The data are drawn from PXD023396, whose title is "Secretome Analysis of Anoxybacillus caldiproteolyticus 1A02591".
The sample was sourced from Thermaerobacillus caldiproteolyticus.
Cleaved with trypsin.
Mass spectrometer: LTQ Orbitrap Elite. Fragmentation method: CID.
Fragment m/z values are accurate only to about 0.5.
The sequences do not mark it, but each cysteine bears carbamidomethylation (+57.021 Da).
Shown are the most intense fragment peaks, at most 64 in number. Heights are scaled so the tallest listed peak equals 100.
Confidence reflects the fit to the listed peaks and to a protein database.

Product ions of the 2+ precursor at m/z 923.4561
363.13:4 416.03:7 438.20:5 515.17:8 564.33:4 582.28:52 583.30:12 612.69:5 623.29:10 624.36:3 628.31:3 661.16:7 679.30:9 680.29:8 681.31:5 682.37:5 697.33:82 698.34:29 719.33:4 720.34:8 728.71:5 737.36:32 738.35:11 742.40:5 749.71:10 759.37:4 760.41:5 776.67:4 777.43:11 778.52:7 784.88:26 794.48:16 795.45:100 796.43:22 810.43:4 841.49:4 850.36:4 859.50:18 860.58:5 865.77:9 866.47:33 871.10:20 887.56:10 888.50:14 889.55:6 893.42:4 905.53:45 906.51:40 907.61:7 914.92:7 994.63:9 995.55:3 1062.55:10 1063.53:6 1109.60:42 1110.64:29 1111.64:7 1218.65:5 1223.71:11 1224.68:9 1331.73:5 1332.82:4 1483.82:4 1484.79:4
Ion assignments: {"y3+": 363.13, "y5+": 623.29, "y6+": 737.36, "y9+": 1062.55, "y10+": 1218.65, "y11+": 1331.73, "y13++": 784.88, "b4+": 515.17, "b5+": 628.31, "b8+": 994.63, "b9+": 1109.60, "b10+": 1223.71, "b12+": 1483.82, "b12++": 742.40, "y6-H2O+": 719.33, "y6-NH3+": 720.34, "y5+ iso1": 624.36, "y6+ iso1": 738.35, "b8+ iso1": 995.55, "y9+ iso1": 1063.53, "b9+ iso1": 1110.64, "b10+ iso1": 1224.68, "y11+ iso1": 1332.82, "b12+ iso1": 1484.79}
Putative IDs:
1. DYHVIRPIDNPYSEK (prob. 0.99)
Modified residues: none
Calculated mass: 1844.9057 Da
Intensity explained: 28%
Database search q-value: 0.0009
Organism: Thermaerobacillus caldiproteolyticus
Order taken from the database: D1-Y2, H3-V4, P7-I8, P11-Y12, S13-K15